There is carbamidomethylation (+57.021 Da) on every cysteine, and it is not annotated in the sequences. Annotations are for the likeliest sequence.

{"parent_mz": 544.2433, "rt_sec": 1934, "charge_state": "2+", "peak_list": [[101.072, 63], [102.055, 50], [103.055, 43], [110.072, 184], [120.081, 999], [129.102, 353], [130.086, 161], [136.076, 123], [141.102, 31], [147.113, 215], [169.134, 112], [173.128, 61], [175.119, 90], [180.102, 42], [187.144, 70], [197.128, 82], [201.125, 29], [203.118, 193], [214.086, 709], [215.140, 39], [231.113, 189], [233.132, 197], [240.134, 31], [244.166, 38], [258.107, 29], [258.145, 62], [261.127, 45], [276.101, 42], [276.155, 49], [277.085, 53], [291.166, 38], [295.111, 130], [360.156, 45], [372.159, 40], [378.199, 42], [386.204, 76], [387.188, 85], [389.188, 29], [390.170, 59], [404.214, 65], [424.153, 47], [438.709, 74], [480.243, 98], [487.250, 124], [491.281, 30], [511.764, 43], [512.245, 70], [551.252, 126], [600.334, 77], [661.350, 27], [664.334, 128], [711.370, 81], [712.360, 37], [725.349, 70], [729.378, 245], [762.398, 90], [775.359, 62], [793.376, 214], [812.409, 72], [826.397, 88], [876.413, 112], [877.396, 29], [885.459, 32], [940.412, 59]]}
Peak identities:
* 147.113 = y1 +K
* 276.155 = y2 +E
* 404.214 = y3 +Q
* 551.252 = y4 +M[+15.9949]
* 664.334 = y5 +L
* 793.376 = y6 +E
* 940.412 = y7 +M[+15.9949]
* 295.111 = b2 +FM[+15.9949]
* 424.153 = b3 +E
* 129.102 = y1-H2O
* 130.086 = y1-NH3
* 258.145 = y2-H2O
* 386.204 = y3-H2O
* 387.188 = y3-NH3
* 487.250 = y4-CH4SO
* 600.334 = y5-CH4SO
* 729.378 = y6-CH4SO
* 775.359 = y6-H2O
* 876.413 = y7-CH4SO
* 231.113 = b2-CH4SO
* 360.156 = b3-CH4SO
* 512.245 = p-CH4SO 2+
* 372.159 = int. M[+15.9949]EL-H2O
* 389.188 = int. LM[+15.9949]Q
* 390.170 = int. M[+15.9949]EL
* 101.072 = imm. Q
* 102.055 = imm. E
* 120.081 = imm. F
Plausible peptides: {"FM[+15.9949]ELM[+15.9949]QEK": 0.99}
Modified residues: oxidation on M2 and oxidation on M5; Elemental formula: C46H74N10O16S2; Calculated monoisotopic mass: 1086.4726 Da; Precursor mass error: -0.5 ppm; Share of listed intensity explained: 56%; Cleavages seen: 7 of 7; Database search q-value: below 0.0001; Protein match: Golgin subfamily A member 2 (GOLGA2, Q08379); Protein positions: 812-819; Taxon: Homo sapiens; Residues whose order the peaks leave open: none

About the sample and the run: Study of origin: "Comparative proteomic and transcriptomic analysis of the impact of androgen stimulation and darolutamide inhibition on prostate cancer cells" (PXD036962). Taxon: Homo sapiens. Sample conditions: strain: VCaP; material: prostate cancer cell line. Proteolytic enzyme: trypsin. Spectra were acquired by HCD fragmentation; the instrument was Q Exactive Plus.